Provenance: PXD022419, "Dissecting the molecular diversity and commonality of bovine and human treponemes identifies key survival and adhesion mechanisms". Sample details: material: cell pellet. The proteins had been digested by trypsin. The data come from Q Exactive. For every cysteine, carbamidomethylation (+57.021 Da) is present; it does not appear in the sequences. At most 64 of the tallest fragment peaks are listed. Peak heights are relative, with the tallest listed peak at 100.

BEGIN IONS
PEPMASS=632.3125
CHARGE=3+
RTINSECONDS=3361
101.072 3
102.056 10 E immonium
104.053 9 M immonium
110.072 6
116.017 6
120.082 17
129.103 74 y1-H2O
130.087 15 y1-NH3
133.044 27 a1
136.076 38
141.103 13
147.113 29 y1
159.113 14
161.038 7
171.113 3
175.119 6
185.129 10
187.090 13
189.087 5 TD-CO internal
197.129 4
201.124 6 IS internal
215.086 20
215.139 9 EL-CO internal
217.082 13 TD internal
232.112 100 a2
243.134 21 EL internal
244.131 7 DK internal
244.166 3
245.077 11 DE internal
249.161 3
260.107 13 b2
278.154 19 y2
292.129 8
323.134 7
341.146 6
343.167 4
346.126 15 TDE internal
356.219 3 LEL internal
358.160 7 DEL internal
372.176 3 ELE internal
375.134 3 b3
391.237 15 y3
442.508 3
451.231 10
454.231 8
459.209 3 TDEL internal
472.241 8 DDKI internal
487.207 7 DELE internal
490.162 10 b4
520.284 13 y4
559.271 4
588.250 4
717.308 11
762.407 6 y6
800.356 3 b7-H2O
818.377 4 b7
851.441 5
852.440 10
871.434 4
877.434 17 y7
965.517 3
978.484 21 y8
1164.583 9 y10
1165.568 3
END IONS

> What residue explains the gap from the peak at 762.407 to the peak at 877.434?
Observed difference: 115.027. Matching residue: aspartate (D). Residue mass: 115.027.

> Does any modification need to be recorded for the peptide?
None.

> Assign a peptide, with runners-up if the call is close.
CVDDKISVTDELELMK
Probability correct: 0.99

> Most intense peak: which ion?
m/z 232.112 corresponds to a2, i.e. the first 2 residues (CV), charge 1+, minus CO.

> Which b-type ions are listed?
b2, b3, b4 and b7.